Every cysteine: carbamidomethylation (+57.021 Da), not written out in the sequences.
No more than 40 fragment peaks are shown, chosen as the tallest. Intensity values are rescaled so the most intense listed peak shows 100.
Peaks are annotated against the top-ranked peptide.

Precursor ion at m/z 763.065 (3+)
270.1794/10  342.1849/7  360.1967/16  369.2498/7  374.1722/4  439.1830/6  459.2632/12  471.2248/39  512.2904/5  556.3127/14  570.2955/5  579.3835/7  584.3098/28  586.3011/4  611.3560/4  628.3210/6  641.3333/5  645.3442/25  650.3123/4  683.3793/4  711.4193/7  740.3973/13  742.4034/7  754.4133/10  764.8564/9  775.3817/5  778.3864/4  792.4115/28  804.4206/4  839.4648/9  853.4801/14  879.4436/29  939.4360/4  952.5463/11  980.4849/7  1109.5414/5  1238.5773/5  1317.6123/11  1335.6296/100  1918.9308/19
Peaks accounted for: 360.1967 y_3, 459.2632 y_4, 645.3442 y_5, 792.4115 y_6, 879.4436 y_7, 980.4849 y_8, 1109.5414 y_9, 1238.5773 y_10, 1335.6296 y_11, 1918.9308 y_16, 270.1794 b_3, 369.2498 b_4, 579.3835 b_6, 839.4648 b_8, 952.5463 b_9, 342.1849 y_3-H2O, 628.3210 y_5-NH3, 775.3817 y_6-NH3, 1317.6123 y_11-H2O, 374.1722 LME internal, 471.2248 PLME internal, 584.3098 PLMEI internal
Best match: VVAVPLMEIPEETSFWVGQR, probability 99%
PTMs: none
Calculated mass: 2286.1718 Da
Intensity explained: 76%
Bond coverage: 13 of 19
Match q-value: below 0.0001
Residues the ladder does not order: V1-A3, P5-L6, M7-E8, G18-R20

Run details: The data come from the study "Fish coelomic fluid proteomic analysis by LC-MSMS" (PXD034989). For digestion, trypsin was used. The instrument used was timsTOF Pro.